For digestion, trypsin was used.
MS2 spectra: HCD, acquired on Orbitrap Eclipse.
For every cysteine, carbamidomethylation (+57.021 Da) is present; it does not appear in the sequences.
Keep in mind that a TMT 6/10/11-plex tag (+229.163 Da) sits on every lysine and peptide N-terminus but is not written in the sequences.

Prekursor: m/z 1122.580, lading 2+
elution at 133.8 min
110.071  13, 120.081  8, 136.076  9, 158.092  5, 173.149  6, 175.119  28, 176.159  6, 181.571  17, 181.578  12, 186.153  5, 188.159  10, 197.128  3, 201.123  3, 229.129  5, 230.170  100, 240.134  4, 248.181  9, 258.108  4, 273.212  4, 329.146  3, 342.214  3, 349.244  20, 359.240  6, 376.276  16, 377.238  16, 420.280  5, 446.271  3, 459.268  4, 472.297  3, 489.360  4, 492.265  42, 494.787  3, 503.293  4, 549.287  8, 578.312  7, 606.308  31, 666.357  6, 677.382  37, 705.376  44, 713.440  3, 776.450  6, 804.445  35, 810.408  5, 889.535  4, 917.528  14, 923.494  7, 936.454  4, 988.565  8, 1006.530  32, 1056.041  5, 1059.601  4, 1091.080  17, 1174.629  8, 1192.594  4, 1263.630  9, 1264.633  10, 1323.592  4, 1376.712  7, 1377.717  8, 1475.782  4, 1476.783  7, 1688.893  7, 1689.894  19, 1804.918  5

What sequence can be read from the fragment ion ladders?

The precursor is at m/z 1122.580, its charge is 2+, and its neutral mass is 2243.145 Da.

The y ladder begins at 19.018 (water plus a proton) and is read from the C-terminus:
y1 175.119: +156.101 = R
y3 359.240: +184.121 = a gap that fits A + L/I (order open)
y4 446.271: +87.031 = S
y5 503.293: +57.022 = G
y6 666.357: +163.064 = Y
y8 810.408: +144.051 = a gap that fits G + S (order open)
y9 923.494: +113.086 = L/I
Subtracting the last y ion from MH+: 1320.66 = an unread stretch

b ions read from the N-terminal end; the starting point is a proton (1.007):
b1 377.238: +376.231 = F with the terminal +229.16
b2 492.265: +115.027 = D
b3 549.287: +57.022 = G
b4 606.308: +57.021 = G
b5 705.376: +99.068 = V
b6 804.445: +99.069 = V
b7 917.528: +113.083 = L/I
b8 988.565: +71.037 = A
b9 1059.601: +71.036 = A
b10 1174.629: +115.028 = D

From b 1174.629, y 923.494 and the neutral mass: 147.04 = M(+15.99)

Partial sequence: FDGGVVLAADM[+15.9949]L(144.051 Da)YGS(184.121 Da)R. I and L are not distinguished.

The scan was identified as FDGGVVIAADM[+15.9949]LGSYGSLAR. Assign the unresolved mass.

144.051 Da is GS, whose residues add up to 144.053.
184.121 Da is LA, whose residues add up to 184.121.
Calculated mass 2243.146 Da; observed 2243.145 Da.

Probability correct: 99%
Peak assignments: 175.119 is y1 +R, 359.240 is y3 +LA, 446.271 is y4 +S, 503.293 is y5 +G, 666.357 is y6 +Y, 810.408 is y8 +GS, 923.494 is y9 +L, 377.238 is b1 +F, 492.265 is b2 +D, 549.287 is b3 +G, 606.308 is b4 +G, 705.376 is b5 +V, 804.445 is b6 +V, 917.528 is b7 +I, 988.565 is b8 +A, 1059.601 is b9 +A, 1174.629 is b10 +D, 158.092 is y1-17, 229.129 is y2-17, 342.214 is y3-17, 1006.530 is y10-64, 1192.594 is y12-64, 1263.630 is y13-64, 1376.712 is y14-64, 1475.782 is y15-64, 1688.893 is y18-64, 349.244 is a1, 578.312 is a4, 677.382 is a5, 776.450 is a6, 889.535 is a7, 201.123 is internal SL, 258.108 is internal AAD, 329.146 is internal DGGV, 120.081 is imm F, 136.076 is imm Y, 230.170 is whole tag, 1264.633 is y13-64 iso1, 1377.717 is y14-64 iso1, 1476.783 is y15-64 iso1